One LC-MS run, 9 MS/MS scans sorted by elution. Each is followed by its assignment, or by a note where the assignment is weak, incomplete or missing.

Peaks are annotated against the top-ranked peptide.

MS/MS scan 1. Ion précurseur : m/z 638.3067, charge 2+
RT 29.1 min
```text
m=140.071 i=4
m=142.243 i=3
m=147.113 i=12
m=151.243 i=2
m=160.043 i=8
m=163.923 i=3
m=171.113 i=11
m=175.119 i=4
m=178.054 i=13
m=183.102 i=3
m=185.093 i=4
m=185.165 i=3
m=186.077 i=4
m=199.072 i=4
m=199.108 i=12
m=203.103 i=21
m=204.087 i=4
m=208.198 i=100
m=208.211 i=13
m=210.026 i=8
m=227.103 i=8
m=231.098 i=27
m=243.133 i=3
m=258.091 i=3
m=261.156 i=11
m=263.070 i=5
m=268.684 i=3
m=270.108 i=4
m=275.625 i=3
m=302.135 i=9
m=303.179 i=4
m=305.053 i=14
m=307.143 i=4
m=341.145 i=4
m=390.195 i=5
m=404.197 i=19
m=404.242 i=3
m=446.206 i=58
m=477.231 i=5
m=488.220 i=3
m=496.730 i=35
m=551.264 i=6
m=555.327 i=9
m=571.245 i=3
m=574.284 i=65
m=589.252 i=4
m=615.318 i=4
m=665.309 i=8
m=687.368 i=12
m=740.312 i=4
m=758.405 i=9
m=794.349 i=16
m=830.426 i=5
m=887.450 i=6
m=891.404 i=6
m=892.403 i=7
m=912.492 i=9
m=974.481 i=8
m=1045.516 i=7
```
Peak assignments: y1+ +K = 147.113, y3+ +E(+57.02)G = 390.195, y4+ +S = 477.231, y5+ +P = 574.284, y6+ +L = 687.368, y7+ +A = 758.405, y8+ +E = 887.450, y9+ +S = 974.481, y10+ +A = 1045.516, b2+ +TE = 231.098, b3+ +A = 302.135, b6+ +SEA = 589.252, a2+ = 203.103
Candidates, best first:
* TEASEALPSE(+57.02)GK (very low)
* TEASEALPSEGK(+57.02) (very low)

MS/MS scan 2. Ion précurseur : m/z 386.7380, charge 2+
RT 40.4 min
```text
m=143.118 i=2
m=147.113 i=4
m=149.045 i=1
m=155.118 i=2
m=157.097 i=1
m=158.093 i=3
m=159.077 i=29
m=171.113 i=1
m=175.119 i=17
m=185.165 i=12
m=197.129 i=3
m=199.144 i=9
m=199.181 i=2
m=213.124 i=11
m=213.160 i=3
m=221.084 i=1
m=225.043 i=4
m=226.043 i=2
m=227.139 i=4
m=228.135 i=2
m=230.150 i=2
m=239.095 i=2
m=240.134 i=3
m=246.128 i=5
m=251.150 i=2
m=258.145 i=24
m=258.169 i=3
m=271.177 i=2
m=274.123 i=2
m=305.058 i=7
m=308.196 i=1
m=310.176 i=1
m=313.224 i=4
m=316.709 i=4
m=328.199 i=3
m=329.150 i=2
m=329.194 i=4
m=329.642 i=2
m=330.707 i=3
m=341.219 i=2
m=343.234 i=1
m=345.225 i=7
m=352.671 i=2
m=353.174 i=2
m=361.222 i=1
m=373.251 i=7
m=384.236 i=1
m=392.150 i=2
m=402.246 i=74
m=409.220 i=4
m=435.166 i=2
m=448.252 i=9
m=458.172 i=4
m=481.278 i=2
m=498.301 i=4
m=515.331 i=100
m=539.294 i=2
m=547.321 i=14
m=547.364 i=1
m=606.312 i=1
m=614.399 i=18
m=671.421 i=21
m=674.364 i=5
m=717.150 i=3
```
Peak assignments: y1+ +R = 175.119, y3+ +GI = 345.225, y4+ +G = 402.246, y5+ +I = 515.331, y5++ = 258.169, y6+ +V = 614.399, y7+ +G = 671.421, b2+ +TG = 159.077, b3+ +V = 258.145, y1-NH3+ = 158.093, y2-NH3+ = 271.177, y3-NH3+ = 328.199, y4-H2O+ = 384.236, y5-NH3+ = 498.301, b3-H2O+ = 240.134, a3+ = 230.150, internal IG-CO = 143.118, internal GV = 157.097, internal IG = 171.113, internal VI-CO = 185.165, internal VI = 213.160, internal IGG = 228.135, internal IGGI = 341.219
Candidates, best first:
* TGVIGGIR (very high)

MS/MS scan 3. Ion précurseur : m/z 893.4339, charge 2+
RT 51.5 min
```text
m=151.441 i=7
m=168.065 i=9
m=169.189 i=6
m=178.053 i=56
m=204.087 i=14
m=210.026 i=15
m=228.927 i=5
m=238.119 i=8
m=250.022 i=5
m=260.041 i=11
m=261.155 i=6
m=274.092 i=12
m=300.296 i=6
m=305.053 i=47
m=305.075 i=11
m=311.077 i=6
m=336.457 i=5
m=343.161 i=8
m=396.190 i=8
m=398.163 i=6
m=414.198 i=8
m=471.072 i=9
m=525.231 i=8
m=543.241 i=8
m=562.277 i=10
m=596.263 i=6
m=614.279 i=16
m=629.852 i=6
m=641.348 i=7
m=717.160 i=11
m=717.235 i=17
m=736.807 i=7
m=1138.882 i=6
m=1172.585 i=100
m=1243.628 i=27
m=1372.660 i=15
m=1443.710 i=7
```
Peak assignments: y5+ = 562.277, y12+ = 1172.585, y13+ +A = 1243.628, y14+ +E = 1372.660, y15+ +A = 1443.710, b4+ = 343.161, b5+ +A = 414.198, b6+ +E = 543.241, b7+ +A = 614.279, b5-H2O+ = 396.190, b6-H2O+ = 525.231, b7-H2O+ = 596.263
Candidates, best first:
* SPSAAEAPGSAQVAGLC(+57.02)GR (high)

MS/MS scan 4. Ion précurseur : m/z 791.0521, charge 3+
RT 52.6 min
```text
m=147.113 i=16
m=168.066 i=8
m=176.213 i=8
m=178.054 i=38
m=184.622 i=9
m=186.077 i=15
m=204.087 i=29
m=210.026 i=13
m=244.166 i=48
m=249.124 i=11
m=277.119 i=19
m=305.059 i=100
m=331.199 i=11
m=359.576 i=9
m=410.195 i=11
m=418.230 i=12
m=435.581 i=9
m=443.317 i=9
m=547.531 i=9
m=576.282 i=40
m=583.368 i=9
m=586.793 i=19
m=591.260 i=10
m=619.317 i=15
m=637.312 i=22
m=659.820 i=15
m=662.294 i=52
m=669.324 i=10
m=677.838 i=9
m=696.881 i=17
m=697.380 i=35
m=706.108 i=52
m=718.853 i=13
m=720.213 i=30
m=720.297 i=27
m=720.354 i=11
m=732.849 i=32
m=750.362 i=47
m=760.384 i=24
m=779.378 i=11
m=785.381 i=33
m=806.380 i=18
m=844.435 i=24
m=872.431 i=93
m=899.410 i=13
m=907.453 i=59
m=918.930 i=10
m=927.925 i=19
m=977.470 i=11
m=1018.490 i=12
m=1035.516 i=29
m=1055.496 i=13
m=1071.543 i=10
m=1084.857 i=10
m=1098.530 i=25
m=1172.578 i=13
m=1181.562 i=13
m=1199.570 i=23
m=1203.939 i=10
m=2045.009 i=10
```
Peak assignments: y1+ +K = 147.113, y2+ +P = 244.166, y3+ +S = 331.199, y4+ +S = 418.230, y8+ = 760.384, y9+ +F = 907.453, y10+ +Q = 1035.516, y11+ +H = 1172.578, y11++ = 586.793, y12++ +T = 637.312, y14++ +PE = 750.362, b5+ = 591.260, b6+ +A = 662.294, b8+ +PL = 872.431, b10+ +PE = 1098.530, b11+ +T = 1199.570, b13++ +HQ = 732.849, b14++ +F = 806.380, b16++ +GE = 899.410, b17++ +G = 927.925, b18++ +V = 977.470, y10-NH3+ = 1018.490, b11-H2O+ = 1181.562, b12-H2O++ = 659.820, b17-H2O++ = 918.930, b20-H2O++ = 1055.496, a8+ = 844.435, parent-NH3+++ = 785.381
Candidates, best first:
* RMSESAPLPETHQFGEGVSSPK (very high)

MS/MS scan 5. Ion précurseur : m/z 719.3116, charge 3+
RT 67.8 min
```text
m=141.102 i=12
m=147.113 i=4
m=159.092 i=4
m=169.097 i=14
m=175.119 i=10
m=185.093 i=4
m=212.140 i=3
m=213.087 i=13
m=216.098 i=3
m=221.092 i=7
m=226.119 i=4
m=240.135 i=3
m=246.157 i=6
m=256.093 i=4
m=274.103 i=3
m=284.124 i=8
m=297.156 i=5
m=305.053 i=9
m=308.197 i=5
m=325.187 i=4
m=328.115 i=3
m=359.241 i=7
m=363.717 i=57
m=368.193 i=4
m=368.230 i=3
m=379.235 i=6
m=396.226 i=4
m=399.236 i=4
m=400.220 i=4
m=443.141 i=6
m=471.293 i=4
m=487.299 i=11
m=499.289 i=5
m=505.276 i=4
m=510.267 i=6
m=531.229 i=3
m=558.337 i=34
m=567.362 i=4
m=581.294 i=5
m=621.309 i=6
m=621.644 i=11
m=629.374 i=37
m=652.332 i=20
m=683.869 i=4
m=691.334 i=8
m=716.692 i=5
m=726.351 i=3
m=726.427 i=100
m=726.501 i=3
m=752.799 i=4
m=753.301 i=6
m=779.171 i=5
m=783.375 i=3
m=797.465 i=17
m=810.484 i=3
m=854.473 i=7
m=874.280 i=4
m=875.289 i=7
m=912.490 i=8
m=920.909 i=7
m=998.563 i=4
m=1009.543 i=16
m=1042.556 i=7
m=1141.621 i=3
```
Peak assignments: y1+ +R = 175.119, y2+ +A = 246.157, y3+ +L = 359.241, y4+ +Q = 487.299, y5+ +A = 558.337, y6+ +A = 629.374, y7+ +P = 726.427, y7++ = 363.717, y8+ +A = 797.465, y8++ = 399.236, y9+ +D = 912.490, y10+ +P = 1009.543, y10++ = 505.276, y14++ = 752.799, b3+ +ASD = 274.103, b6+ +PPL = 581.294, b7+ +A = 652.332, b3-H2O+ = 256.093, internal AP-CO = 141.102, internal AP = 169.097, internal DP-CO = 185.093, internal DP = 213.087, internal APA = 240.135, internal PDA = 284.124, internal PPL = 308.197, internal DDP = 328.115, internal PAAQ = 368.193, internal PPLA = 379.235, internal DDPD = 443.141, y14++ isotope = 753.301
Candidates, best first:
* ASDPPLAPDDDPDAPAAQLAR with an iron(III) ion in place of three protons (+52.911 Da); the site is not settled (high)

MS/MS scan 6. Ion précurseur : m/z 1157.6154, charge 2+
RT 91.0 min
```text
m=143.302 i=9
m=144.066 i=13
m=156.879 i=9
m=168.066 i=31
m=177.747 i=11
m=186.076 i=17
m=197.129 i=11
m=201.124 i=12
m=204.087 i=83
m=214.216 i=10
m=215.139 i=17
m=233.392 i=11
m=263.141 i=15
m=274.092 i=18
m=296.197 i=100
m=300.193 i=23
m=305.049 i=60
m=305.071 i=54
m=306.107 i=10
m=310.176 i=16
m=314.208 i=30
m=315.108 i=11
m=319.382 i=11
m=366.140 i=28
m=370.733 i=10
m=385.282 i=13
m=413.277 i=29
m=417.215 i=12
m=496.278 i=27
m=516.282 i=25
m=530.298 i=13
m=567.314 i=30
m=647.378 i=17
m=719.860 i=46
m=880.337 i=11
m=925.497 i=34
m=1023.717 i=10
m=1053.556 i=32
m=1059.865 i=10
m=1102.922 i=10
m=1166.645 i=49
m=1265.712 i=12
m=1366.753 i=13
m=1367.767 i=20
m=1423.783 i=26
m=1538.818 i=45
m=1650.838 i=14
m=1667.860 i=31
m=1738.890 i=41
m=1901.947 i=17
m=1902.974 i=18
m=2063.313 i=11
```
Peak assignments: y2+ +YK = 310.176, y4+ +SV = 496.278, y5+ +A = 567.314, y9+ = 925.497, y10+ +Q = 1053.556, y11+ +L = 1166.645, y12+ +V = 1265.712, y13+ +T = 1366.753, y14+ +G = 1423.783, y15+ +N(+0.98) = 1538.818, y16+ +E = 1667.860, y17+ +A = 1738.890, y18+ +Y = 1901.947, b2+ +IT = 215.139, b3+ +V = 314.208, b4+ +V = 413.277, b6+ +YA = 647.378, y16-NH3+ = 1650.838, b2-H2O+ = 197.129, b3-H2O+ = 296.197, a4+ = 385.282, internal TV = 201.124, internal VY = 263.141, internal TVV = 300.193, y13+ isotope = 1367.767
Candidates, best first:
* ITVVYAEN(+0.98)GTVLQGTTVASVYK (very high)

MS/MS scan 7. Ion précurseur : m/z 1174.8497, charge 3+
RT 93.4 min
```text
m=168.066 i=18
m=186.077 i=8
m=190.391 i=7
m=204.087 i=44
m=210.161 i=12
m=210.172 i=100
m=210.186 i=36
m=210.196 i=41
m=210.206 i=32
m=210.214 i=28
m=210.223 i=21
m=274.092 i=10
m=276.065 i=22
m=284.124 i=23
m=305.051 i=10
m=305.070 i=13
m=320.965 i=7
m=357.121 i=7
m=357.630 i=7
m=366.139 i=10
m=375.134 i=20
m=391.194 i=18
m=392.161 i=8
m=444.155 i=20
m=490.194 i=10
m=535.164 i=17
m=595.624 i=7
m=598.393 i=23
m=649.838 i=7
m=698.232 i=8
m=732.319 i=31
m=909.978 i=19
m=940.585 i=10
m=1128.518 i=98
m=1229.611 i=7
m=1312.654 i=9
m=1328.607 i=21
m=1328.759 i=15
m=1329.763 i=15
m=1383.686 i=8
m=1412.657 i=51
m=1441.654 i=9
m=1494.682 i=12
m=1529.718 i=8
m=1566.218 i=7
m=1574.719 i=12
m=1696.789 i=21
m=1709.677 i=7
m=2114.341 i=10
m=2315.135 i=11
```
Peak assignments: y3+ +SER = 391.194, y6+ +PED = 732.319, y10+ = 1128.518, y12+ +AI = 1312.654, y13+ +A = 1383.686, y24++ = 1328.607, y26++ +PA = 1412.657, b2+ +DC(+57.02) = 276.065, b3+ +V = 375.134, b4+ +C(+57.02) = 535.164, b5+ +Y = 698.232, b3-H2O+ = 357.121, internal PEG = 284.124
Candidates, best first:
* DC(+57.02)VC(+57.02)YPAPMTVSC(+57.02)QAHNFAAIPEGIPEDSER via the M+1 peak (high)

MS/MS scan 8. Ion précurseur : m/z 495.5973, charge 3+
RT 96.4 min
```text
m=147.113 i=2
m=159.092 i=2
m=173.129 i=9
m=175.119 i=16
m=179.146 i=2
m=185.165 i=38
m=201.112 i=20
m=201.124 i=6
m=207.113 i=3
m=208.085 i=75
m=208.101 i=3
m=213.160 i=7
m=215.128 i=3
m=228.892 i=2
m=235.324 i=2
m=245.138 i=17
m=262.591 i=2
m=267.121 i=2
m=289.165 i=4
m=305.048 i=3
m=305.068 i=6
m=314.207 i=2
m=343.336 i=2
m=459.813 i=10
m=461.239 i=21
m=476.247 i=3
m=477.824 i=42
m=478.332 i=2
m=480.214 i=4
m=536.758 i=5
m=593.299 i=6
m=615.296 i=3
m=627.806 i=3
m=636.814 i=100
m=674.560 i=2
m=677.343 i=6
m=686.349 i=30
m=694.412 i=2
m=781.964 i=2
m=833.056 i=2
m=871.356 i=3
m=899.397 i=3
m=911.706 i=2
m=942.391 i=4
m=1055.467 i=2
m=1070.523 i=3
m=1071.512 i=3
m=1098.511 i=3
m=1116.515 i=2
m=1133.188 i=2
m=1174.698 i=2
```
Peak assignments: y1+ +R = 175.119, y4+ +TAE = 476.247, y9++ = 480.214, y10++ +L = 536.758, y11++ +L = 593.299, y12++ +S = 636.814, y13++ +V = 686.349, b2+ +IV = 213.160, y8-NH3+ = 871.356, y9-NH3+ = 942.391, y12-H2O++ = 627.806, y13-H2O++ = 677.343, a2+ = 185.165, internal SL-CO = 173.129, internal SL = 201.124, internal SLL = 314.207
Candidates, best first:
* IVSLLAGFGETAER and a sodium ion in place of a proton (+21.982 Da), position not fixed by the fragments (high)

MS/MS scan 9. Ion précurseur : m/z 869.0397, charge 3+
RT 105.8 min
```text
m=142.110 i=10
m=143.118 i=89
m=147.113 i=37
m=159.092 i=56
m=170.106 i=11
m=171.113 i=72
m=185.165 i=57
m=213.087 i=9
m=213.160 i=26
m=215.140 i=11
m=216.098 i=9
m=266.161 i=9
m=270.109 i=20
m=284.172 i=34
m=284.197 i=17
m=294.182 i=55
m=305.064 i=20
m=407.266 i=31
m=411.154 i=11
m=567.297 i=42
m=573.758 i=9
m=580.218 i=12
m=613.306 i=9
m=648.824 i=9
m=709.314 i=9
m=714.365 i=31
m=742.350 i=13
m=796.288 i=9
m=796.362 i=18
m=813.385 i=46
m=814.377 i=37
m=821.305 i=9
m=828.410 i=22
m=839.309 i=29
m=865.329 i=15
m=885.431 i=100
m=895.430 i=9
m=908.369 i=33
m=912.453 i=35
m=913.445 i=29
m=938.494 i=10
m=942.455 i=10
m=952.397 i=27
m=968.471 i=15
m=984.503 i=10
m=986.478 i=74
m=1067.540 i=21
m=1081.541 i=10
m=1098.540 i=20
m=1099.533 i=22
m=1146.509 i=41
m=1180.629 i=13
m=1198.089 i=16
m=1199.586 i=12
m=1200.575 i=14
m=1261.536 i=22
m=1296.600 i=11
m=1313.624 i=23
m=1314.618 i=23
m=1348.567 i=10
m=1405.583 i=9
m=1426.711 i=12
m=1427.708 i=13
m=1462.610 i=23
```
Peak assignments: y1+ +K = 147.113, y2+ +F = 294.182, y3+ +L = 407.266, y4+ +C(+57.02) = 567.297, y5+ +F = 714.365, y6+ +N = 828.410, y7+ +G = 885.431, y8+ +T = 986.478, y9+ +C(+57.02) = 1146.509, y9++ = 573.758, y10+ +D = 1261.536, y11+ +S = 1348.567, y12+ +G = 1405.583, y13+ +G = 1462.610, b2+ +AV = 171.113, b3+ +L = 284.197, y8-H2O+ = 968.471, b8-H2O+ = 865.329, a2+ = 143.118, internal VL-CO = 185.165, internal VL = 213.160, internal LT = 215.140, internal SQ = 216.098
Candidates, best first:
* AVLTSQETLFGGSDC(+57.02)TGNFC(+57.02)LFK, carrying an iron(III) ion in place of three protons (+52.911 Da) at an undetermined site (high)

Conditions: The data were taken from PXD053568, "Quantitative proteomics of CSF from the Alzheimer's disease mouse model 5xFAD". Sample source (organism): Mus musculus. Proteins were proteolysed with trypsin. Spectra were recorded on Q Exactive HF using HCD fragmentation.